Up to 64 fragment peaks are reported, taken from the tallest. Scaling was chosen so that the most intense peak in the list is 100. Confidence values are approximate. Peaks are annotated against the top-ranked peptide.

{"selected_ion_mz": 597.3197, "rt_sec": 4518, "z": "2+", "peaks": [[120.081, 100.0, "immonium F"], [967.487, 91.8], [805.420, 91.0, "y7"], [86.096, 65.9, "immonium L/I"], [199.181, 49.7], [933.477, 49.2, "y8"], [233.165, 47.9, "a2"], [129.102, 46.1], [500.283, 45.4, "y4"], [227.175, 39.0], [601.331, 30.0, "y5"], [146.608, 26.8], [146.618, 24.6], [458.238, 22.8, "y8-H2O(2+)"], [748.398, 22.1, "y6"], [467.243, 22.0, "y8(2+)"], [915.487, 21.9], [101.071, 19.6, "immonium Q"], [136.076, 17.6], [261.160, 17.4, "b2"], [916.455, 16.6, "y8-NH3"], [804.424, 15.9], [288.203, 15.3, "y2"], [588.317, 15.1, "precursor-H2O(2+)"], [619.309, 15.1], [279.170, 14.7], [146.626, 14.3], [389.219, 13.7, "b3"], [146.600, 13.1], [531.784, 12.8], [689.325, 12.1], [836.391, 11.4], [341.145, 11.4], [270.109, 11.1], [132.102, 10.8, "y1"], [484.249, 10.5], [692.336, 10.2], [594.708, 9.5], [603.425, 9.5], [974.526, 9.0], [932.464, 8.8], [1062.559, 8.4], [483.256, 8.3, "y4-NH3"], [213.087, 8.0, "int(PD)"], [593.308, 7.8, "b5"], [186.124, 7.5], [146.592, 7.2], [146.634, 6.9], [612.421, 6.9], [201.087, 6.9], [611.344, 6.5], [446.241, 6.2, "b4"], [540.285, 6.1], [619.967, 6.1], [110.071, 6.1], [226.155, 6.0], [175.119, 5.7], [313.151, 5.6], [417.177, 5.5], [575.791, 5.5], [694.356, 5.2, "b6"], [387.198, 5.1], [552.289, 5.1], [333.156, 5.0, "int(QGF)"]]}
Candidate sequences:
1. FLQGFTPDRL | very strong, 99%
Calculated mass: 1192.6241 Da | Intensity explained: 51% | Bond coverage: 7 of 9 | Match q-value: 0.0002 | Source protein: Serine/threonine-protein kinase PLK2 (PLK2, Q9NYY3) | Residues: 334-343 | Taxon: Homo sapiens | Measured neutral mass: 1192.625 Da

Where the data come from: The sample under study is from Homo sapiens. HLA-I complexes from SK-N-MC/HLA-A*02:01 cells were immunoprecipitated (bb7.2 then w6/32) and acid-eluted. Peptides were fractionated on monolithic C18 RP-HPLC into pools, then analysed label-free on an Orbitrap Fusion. Recorded for this sample: run type: fraction series; strain: SK-N-MC expressing HLA-A*02:01; material: cells; health: Ewing sarcoma; treatment: interferon gamma; dose: 100 IU/mL; time: 24 h; extract: HLA class I peptides (bb7.2 immunoprecipitation); fraction: 6. Protease digestion: not performed. Instrument: Orbitrap Fusion; fragmentation: HCD.